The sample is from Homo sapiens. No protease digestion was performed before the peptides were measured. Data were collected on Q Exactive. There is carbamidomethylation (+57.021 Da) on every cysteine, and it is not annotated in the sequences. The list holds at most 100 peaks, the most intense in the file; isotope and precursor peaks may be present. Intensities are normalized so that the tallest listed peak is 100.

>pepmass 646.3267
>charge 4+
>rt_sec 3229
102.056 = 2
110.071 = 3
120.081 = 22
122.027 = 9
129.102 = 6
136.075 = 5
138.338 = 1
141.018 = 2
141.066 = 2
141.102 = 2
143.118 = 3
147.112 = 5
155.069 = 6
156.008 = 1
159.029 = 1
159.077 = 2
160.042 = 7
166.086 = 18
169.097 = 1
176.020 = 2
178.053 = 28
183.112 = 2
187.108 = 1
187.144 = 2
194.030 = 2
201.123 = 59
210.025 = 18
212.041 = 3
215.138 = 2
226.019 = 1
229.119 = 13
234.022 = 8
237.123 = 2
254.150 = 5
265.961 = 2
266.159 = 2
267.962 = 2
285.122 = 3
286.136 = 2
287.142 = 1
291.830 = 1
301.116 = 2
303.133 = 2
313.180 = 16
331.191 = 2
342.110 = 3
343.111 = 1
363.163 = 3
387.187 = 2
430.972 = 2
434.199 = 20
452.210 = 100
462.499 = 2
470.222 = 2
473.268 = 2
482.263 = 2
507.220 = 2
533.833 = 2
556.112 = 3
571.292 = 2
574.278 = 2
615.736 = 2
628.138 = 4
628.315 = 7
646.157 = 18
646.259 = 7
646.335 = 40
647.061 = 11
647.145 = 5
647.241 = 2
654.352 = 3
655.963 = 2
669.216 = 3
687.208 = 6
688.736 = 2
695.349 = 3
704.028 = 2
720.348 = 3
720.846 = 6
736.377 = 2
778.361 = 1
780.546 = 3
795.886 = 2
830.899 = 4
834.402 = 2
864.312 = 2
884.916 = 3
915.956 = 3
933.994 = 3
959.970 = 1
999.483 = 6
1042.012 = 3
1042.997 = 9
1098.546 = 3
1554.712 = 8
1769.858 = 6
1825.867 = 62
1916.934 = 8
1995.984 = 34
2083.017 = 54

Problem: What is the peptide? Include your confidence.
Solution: DLGTLSGIGTLDGFRHRHPDEAAF
Estimated confidence: 99%

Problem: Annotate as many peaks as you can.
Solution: Imm-E = 102.056, Imm-H = 110.071, Imm-F = 120.081, int GT-H2O = 141.066, int GT = 159.077, y1 = 166.086, int TL-CO = 187.144, a2 = 201.123, int TL = 215.138, b2 = 229.119, y2 = 237.123, b3 = 286.136, b4 = 387.187, b5-H2O = 482.263, y12++ = 720.348, y14++ = 834.402, y15++ = 884.916, y19++ = 1042.012, y20++ = 1098.546, y13 = 1554.712, y16 = 1825.867, y18 = 1995.984, y19 = 2083.017